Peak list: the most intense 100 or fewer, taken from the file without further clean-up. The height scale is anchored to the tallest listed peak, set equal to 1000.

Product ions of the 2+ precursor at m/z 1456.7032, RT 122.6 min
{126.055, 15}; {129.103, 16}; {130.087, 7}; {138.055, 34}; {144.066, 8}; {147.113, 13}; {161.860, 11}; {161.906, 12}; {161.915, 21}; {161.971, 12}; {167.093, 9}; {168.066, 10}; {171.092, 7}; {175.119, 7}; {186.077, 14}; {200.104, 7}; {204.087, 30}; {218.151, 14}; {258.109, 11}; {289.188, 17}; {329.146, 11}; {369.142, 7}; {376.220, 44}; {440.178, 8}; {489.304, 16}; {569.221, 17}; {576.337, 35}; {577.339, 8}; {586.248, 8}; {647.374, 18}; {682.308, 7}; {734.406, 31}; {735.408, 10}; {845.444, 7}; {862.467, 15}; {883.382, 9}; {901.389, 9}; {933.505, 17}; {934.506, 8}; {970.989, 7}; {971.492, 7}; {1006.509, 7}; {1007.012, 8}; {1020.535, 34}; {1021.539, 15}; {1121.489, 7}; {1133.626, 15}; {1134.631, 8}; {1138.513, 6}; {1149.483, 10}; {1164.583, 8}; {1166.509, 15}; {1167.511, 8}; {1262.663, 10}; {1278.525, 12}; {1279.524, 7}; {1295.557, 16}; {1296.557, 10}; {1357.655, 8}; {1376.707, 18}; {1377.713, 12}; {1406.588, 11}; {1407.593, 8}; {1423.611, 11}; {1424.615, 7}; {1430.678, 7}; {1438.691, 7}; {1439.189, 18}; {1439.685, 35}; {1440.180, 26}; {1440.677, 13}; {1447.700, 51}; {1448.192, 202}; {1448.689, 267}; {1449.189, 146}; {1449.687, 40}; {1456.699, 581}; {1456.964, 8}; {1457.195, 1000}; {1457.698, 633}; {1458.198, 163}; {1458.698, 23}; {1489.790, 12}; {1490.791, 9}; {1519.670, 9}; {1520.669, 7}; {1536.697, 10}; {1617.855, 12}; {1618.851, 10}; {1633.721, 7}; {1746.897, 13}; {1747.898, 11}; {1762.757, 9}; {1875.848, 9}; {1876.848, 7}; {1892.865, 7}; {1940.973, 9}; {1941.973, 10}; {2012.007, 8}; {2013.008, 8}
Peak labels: 147.11: y1 | 218.15: y2 | 289.19: y3 | 376.22: y4 | 489.30: y5 | 576.34: y6 | 647.37: y7 | 734.41: y8 | 862.47: y9 | 933.51: y10 | 1020.54: y11 | 1133.63: y12 | 1262.66: y13 | 1376.71: y14 | 1489.79: y15 | 1617.86: y16 | 1746.90: y17 | 1940.97: y18 | 970.99: y18(2+) | 2012.01: y19 | 1006.51: y19(2+) | 200.10: b2 | 329.15: b3 | 586.25: b5 | 901.39: b8 | 1166.51: b10 | 1295.56: b11 | 1423.61: b12 | 1536.70: b13 | 1892.87: b16 | 129.10: y1-18 | 130.09: y1-17 | 845.44: y9-17 | 440.18: b4-17 | 569.22: b5-17 | 682.31: b6-17 | 883.38: b8-18 | 1149.48: b10-17 | 1278.53: b11-17 | 1406.59: b12-17 | 1519.67: b13-17 | 1633.72: b14-17 | 1762.76: b15-17 | 1875.85: b16-17 | 1138.51: a10 | 1447.70: prec-18(2+) | 1448.19: prec-17(2+) | 1456.70: prec(2+) | 258.11: internal EQ | 577.34: y6 isotope | 735.41: y8 isotope | 934.51: y10 isotope | 971.49: y18(2+) isotope | 1007.01: y19(2+) isotope | 1021.54: y11 isotope | 1134.63: y12 isotope | 1167.51: b10 isotope | 1279.52: b11-17 isotope | 1296.56: b11 isotope | 1377.71: y14 isotope | 1407.59: b12-17 isotope | 1424.62: b12 isotope | 1448.69: prec-17(2+) isotope | 1449.19: prec-17(2+) 2nd isotope | 1449.69: prec-17(2+) 3rd isotope | 1457.20: prec(2+) isotope | 1457.70: prec(2+) 2nd isotope | 1458.20: prec(2+) 3rd isotope | 1490.79: y15 isotope | 1520.67: b13-17 isotope | 1618.85: y16 isotope | 1747.90: y17 isotope | 1876.85: b16-17 isotope | 1941.97: y18 isotope | 2013.01: y19 isotope
Ranked matches:
1) QAEQELSDAH[Carbamidomethyl]EQLNELSAQSASLSAAK 0.90
Modifications: carbamidomethylation on H10
Calculated mass: 2911.3795 Da
Precursor mass error: +4.2 ppm
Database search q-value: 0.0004
Precursor neutral mass: 2911.392 Da
Order taken from the database: Q1-A2, Q4-E5, L6-D8

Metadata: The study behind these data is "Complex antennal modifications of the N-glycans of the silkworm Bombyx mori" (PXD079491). Sampled organism(s): Bombyx mori. The sample: extract: HILIC glycopeptide enrichment, trypsin in-solution digest. Digestion: trypsin. The measurements used Q Exactive HF as the mass spectrometer and HCD for fragmentation.